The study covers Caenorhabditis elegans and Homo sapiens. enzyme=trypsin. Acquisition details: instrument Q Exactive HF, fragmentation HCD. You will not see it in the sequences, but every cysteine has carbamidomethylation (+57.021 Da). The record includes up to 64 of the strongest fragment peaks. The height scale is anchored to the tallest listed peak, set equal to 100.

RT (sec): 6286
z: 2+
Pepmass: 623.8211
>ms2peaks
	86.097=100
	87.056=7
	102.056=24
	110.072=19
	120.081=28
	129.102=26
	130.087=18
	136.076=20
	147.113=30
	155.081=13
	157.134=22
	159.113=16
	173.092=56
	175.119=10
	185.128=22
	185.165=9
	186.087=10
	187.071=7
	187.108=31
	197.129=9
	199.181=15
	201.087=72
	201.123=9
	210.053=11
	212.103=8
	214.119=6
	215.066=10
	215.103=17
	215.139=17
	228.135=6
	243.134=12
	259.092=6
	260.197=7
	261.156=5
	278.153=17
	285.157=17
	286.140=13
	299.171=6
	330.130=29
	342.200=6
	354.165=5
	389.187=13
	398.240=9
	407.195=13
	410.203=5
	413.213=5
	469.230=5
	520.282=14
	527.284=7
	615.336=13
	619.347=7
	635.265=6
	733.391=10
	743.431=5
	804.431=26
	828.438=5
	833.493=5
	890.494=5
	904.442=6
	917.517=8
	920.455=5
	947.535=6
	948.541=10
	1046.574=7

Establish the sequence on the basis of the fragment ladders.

The precursor's neutral mass is 1245.628 Da, given m/z 623.8211 and charge 2+.

Beginning at water plus a proton (19.018), read the y ions from the C-terminus:
y1 147.113: +128.095 = K
y2 278.153: +131.040 = M
y3 407.195: +129.042 = E
y4 520.282: +113.087 = L/I
y5 619.347: +99.065 = V
y6 733.391: +114.044 = N
y7 804.431: +71.040 = A
y8 917.517: +113.086 = L/I
Whole peptide (MH+) minus the last y ion: 329.12 = a gap, left open

Reading the b ions from the N-terminus, with a proton (1.007) as the start:
b2 201.087: +200.080 = a gap (could be A + E, in either order)
b3 330.130: +129.043 = E

That gives (200.080 Da)ELANVLEMK; these steps do not settle the rest. L stands for leucine or isoleucine, which have the same mass.

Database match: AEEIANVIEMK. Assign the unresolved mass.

200.080: AE, 200.080 by calculation
The peptide's calculated mass is 1245.627 Da.

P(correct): 0.99
Ions assigned: 86.097 (L/I immonium); 201.087 (b2); 173.092 (a2); 147.113 (y1); 330.130 (b3); 129.102 (y1-H2O); 804.431 (y7); 102.056 (E immonium); 157.134 (IA-CO internal); 185.128 (IA internal); 130.087 (y1-NH3); 278.153 (y2); 285.157 (ANV internal); 215.139 (EI-CO internal); 520.282 (y4); 389.187 (y3-H2O); 407.195 (y3); 243.134 (EI internal); 186.087 (AN internal); 733.391 (y6); 398.240 (IANV internal); 917.517 (y8); 619.347 (y5); 87.056 (N immonium); 259.092 (EE internal); 342.200 (VIE internal); 299.171 (IAN internal); 214.119 (NV internal)